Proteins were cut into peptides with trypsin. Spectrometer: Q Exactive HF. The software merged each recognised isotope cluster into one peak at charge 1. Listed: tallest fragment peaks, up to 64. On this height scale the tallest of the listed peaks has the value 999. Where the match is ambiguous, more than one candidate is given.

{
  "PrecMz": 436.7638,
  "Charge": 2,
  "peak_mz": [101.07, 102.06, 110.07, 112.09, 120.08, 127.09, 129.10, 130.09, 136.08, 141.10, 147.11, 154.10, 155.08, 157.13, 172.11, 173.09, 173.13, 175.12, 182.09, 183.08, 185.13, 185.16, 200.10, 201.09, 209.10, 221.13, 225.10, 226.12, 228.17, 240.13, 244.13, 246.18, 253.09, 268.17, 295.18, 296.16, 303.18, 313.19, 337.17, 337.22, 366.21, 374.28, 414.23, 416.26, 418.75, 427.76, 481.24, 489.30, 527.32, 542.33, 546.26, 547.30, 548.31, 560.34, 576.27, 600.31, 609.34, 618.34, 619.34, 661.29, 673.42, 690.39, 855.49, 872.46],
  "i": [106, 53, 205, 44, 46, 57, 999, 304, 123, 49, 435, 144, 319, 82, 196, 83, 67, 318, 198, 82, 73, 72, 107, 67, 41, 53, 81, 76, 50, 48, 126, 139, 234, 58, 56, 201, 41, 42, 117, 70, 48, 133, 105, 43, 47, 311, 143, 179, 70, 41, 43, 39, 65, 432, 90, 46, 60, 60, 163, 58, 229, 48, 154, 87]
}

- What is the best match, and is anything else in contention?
  QALADKVK
Assignment confidence: 99%
Alternatives: n/a

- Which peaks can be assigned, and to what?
  101.07 (a1) | 129.10 (y1-H2O) | 130.09 (y1-NH3) | 147.11 (y1) | 157.13 (internal-AL-CO) | 172.11 (a2) | 182.09 (b2-H2O) | 183.08 (b2-NH3) | 185.13 (internal-AL) | 200.10 (b2) | 228.17 (y2-H2O) | 244.13 (internal-DK) | 246.18 (y2) | 295.18 (b3-H2O) | 296.16 (b3-NH3) | 313.19 (b3) | 337.22 (y6(2+)) | 366.21 (b4-H2O) | 374.28 (y3) | 414.23 (internal-ADKV) | 427.76 (p-H2O(2+)) | 481.24 (b5-H2O) | 489.30 (y4) | 542.33 (y5-H2O) | 560.34 (y5) | 609.34 (b6-H2O) | 673.42 (y6)

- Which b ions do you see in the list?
  b2 and b3.

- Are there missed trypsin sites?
  Yes: after K6 (1 in all).